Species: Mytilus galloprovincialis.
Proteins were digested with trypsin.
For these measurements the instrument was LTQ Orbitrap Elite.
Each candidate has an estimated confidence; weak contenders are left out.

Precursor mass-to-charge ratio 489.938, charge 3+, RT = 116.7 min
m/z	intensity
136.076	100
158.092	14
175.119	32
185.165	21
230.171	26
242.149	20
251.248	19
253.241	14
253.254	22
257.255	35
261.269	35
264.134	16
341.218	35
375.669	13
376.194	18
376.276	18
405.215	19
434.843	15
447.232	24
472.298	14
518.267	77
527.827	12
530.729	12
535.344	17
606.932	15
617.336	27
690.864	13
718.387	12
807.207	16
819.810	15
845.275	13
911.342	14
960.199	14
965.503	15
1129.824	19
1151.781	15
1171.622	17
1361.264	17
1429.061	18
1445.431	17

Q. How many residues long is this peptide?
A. Length: 13 residues.

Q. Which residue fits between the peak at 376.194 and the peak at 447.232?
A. It works out to 71.038, which fits alanine (A) (residue mass 71.037).

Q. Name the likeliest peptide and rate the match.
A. VIQYLAYVAASNR
Confidence: 0.99
Other contenders: n/a

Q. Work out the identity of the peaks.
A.
imm. Y 136.076
y_5 518.267
b_3 341.218
y_1 175.119
y_6 617.336
y_4 447.232
a_2 185.165
int. VAA 242.149
int. IQY 405.215
y_3 376.194
y_1-NH3 158.092

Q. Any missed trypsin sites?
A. Missed sites: 0.

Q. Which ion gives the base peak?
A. The peak at m/z 136.076 is imm. Y: the immonium ion of tyrosine.

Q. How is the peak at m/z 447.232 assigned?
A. The identity of the m/z 447.232 peak is y_4: the last 4 residues (ASNR), charge 1+.

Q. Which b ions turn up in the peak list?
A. b3.